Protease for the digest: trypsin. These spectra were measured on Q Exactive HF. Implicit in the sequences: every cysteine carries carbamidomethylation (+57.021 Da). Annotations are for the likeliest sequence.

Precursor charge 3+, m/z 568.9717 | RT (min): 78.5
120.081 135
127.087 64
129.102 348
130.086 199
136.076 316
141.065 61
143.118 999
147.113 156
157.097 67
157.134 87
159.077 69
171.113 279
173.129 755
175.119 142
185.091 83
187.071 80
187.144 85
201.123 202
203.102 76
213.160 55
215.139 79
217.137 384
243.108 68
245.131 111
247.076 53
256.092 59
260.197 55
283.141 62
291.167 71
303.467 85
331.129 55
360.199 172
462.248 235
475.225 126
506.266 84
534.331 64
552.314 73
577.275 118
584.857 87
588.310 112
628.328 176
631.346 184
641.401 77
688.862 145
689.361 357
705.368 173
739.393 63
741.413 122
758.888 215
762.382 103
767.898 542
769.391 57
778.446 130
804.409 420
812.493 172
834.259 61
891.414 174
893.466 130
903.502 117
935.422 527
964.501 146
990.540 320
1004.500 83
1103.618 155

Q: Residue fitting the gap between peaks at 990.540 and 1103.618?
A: The separation is 113.078, consistent with leucine or isoleucine (L/I) at residue mass 113.084.

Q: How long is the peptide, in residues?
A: 17 residues long.

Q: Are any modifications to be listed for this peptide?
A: No.

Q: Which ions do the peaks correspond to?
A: 175.12 y1; 462.25 y4; 577.28 y5; 705.37 y6; 903.50 y8; 990.54 y9; 1103.62 y10; 552.31 y10^2; 631.35 y12^2; 688.86 y13^2; 739.39 y14^2; 767.90 y15^2; 171.11 b2; 758.89 y15-H2O^2; 143.12 a2

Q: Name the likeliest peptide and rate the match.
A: AVGTDGTLSVVKDVGMR - high, 99%